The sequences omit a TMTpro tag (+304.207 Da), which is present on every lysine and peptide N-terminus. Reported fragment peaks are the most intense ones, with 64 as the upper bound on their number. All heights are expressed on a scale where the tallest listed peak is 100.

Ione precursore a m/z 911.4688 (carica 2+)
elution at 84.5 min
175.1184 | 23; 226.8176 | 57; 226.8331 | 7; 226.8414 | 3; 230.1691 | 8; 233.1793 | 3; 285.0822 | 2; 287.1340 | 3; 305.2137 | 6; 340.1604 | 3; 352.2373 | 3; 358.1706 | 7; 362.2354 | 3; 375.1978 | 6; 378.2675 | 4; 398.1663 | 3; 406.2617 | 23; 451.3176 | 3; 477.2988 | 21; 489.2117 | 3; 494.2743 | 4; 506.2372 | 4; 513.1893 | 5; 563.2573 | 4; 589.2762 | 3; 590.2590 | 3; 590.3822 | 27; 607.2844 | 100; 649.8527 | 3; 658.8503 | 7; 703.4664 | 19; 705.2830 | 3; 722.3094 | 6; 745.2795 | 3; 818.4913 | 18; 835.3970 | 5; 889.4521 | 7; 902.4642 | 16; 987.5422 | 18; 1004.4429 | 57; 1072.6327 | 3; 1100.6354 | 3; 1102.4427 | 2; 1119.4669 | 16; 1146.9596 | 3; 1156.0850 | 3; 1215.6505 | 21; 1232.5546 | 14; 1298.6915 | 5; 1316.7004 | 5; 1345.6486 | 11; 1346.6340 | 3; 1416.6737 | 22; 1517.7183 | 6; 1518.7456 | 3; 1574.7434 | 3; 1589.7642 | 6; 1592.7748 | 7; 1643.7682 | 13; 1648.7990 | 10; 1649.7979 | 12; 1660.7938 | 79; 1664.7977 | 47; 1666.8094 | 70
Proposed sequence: no peptide assigned

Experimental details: The digesting enzyme was trypsin. Measurements were performed with Orbitrap Fusion Lumos as the instrument.